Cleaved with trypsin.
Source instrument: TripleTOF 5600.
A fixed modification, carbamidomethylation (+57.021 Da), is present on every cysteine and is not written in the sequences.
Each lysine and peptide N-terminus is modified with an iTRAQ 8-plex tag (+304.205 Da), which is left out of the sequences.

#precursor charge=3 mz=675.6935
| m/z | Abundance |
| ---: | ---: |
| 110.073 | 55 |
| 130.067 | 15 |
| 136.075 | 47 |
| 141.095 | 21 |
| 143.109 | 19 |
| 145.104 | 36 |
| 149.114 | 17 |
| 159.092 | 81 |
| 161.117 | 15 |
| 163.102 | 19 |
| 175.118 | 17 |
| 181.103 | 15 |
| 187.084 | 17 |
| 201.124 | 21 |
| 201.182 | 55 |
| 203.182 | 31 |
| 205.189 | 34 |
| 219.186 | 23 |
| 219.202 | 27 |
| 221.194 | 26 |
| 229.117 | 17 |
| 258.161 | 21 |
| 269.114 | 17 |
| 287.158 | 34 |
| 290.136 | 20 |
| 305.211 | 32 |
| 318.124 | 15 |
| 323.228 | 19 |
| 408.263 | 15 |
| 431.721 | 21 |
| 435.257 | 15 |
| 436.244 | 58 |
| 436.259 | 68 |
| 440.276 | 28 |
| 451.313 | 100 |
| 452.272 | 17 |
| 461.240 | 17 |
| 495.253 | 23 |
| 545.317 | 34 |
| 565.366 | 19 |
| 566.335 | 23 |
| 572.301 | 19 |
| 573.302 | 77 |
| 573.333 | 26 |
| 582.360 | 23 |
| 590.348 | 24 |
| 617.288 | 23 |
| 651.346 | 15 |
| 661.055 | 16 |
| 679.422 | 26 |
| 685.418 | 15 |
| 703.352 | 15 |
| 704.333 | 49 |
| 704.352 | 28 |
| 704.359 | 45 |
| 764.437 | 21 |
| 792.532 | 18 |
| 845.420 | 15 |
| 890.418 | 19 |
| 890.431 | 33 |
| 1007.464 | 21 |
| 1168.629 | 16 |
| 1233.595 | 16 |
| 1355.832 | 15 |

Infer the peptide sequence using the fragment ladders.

In neutral form, the 3+ precursor at m/z 675.6935 has a mass of 2024.059 Da.

From a start of water plus a proton (19.018), the y ions read from the C-terminal end:
y1 451.313: +432.295 = K(+304.21)
y2 566.335: +115.022 = D
y3 679.422: +113.087 = L/I
The gap from the last y ion to the whole peptide (MH+) is 1345.64, which corresponds to a gap of unknown composition

Reading the b ions from the N-terminus, with a proton (1.007) as the start:
b1 436.259: +435.252 = M with the terminal +304.21
b2 573.302: +137.043 = H
b3 704.352: +131.050 = M
b4 890.431: +186.079 = W

Across the two ladders, b 890.431 to the complement of y 679.422: 456.22 = a gap of unknown composition

What the steps support is MHMW(456.22 Da)LDK; they leave the rest open. Mass does not tell L from I, so L stands for either.

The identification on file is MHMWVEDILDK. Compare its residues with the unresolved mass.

The gap of 456.22 is VEDI, calculated 456.222.
Its calculated mass is 2024.068 Da, and the precursor gives 2024.059.

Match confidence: 0.99
Ion assignments:
y(1)	451.313
immonium W	159.092
b(2)	573.302
b(1)	436.259
immonium H	110.073
b(2)²⁺	287.158
a(2)	545.317
b(4)	890.431
tag ion	305.211
b(3)	704.352
y(3)	679.422
b(5)²⁺	495.253
y(2)	566.335
b(7)²⁺	617.288
a(1)	408.263